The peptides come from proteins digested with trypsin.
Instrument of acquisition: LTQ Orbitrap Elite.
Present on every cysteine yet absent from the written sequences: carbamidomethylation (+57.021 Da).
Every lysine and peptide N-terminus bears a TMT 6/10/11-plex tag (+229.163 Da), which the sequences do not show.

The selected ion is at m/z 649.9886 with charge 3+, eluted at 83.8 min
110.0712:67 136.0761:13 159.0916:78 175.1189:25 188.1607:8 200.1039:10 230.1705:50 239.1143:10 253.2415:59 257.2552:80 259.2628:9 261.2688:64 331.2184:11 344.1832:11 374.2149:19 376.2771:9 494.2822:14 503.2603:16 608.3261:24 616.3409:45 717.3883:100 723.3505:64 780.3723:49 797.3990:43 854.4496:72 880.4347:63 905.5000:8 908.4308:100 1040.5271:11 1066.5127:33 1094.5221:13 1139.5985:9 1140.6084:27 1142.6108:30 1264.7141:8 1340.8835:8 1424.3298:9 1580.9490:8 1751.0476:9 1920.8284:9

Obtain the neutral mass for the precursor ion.
Computed: 1946.944 Da. Method: (m/z − 1.00728) × 3.

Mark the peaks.
Imm-H at 110.0712, Imm-Y at 136.0761, Imm-W at 159.0916, y1 at 175.1189, internal AQ at 200.1039, intact tag at 230.1705, internal HT at 239.1143, b1 at 331.2184, internal TIE at 344.1832, y3 at 374.2149, b2 at 494.2822, y4 at 503.2603, b3 at 608.3261, y5 at 616.3409, y6 at 717.3883, b4 at 723.3505, b5 at 780.3723, y7 at 854.4496, a6 at 880.4347, b6 at 908.4308, y8 at 1040.5271

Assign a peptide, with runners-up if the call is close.
  TYNDGQWHTIEAQR	0.99

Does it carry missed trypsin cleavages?
No, none.

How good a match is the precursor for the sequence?
Using the theoretical m/z of 649.9885, one obtains an error of +0.1 ppm.

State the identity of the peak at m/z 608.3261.
m/z 608.3261 is labelled b3, which refers to the first 3 residues (TYN), charge 1+.

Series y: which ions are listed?
y1, y3, y4, y5, y6, y7 and y8.